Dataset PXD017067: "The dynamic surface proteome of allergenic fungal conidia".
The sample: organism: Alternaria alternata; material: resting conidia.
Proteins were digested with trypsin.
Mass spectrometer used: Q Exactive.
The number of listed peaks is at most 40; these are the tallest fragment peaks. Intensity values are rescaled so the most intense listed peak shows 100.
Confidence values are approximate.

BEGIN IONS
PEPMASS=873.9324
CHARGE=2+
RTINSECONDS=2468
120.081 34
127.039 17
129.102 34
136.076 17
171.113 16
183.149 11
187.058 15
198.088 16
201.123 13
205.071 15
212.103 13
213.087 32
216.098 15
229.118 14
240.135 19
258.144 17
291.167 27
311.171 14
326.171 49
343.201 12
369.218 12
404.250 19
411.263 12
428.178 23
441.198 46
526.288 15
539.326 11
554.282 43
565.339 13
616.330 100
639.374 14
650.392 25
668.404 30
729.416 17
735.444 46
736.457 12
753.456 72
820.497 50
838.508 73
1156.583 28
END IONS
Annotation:
m/z 120.081: Imm-F
m/z 129.102: y1-H2O
m/z 171.113: b2
m/z 198.088: internal GSA-H2O
m/z 216.098: internal GSA
m/z 240.135: b3-H2O
m/z 258.144: b3
m/z 291.167: y3
m/z 311.171: b4-H2O
m/z 326.171: internal DIP
m/z 404.250: y4
m/z 428.178: internal DPNT
m/z 441.198: internal DIPD
m/z 616.330: y6
m/z 729.416: y7
m/z 1156.583: y11
What it could be:
1) IGSAFDPNTDIPDLSGK, fairly confident
Explained intensity: 45%
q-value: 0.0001
Peptide ends: one end was not made by the enzyme
Order not fixed by the main ion series: I1-G2, A4-D6, P7-D10, P12-D13, S15-K17